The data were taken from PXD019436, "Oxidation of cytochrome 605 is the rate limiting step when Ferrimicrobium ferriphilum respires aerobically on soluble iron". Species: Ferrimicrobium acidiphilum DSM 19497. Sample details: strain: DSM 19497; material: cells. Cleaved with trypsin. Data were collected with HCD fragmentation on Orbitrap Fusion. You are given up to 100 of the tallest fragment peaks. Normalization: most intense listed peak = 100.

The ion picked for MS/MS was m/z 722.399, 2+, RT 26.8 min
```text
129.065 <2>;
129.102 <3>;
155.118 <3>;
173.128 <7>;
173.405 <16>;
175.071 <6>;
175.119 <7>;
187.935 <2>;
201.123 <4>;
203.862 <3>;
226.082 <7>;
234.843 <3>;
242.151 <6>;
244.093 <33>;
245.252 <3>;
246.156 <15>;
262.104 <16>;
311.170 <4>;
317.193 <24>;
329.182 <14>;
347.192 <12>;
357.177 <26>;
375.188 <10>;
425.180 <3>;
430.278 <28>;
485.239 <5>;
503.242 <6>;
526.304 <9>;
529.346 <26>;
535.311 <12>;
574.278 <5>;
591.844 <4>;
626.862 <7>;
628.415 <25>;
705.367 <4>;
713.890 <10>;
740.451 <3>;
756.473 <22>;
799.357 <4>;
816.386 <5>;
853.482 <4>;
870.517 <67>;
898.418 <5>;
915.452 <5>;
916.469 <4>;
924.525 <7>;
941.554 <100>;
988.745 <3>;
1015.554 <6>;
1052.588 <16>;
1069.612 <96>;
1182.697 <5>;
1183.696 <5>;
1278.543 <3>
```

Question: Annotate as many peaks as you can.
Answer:
ion	m/z
y1 +R	175.119
y2 +A	246.156
y3 +A	317.193
y4 +L	430.278
y5 +V	529.346
y6 +V	628.415
y7 +Q	756.473
y8 +N	870.517
y9 +A	941.554
y10 +Q	1069.612
y10(2+)	535.311
y11 +I	1182.697
b2 +SS	175.071
b3 +S	262.104
b4 +I	375.188
b5 +Q	503.242
b6 +A	574.278
b8 +NQ	816.386
b9 +V	915.452
y8-NH3	853.482
y9-NH3	924.525
y10-NH3	1052.588
b3-H2O	244.093
b4-H2O	357.177
b5-H2O	485.239
b8-NH3	799.357
b9-NH3	898.418
a4	347.192
precursor-NH3(2+)	713.890
internal SI-CO	173.128
internal SI	201.123
internal IQ	242.151
internal SIQ-H2O	311.170
internal SIQ	329.182
y11 isotope	1183.696

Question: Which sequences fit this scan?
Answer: SSSIQANQVVLAAR, 99%

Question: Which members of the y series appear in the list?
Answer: y1, y2, y3, y4, y5, y6, y7, y8, y9, y10 and y11.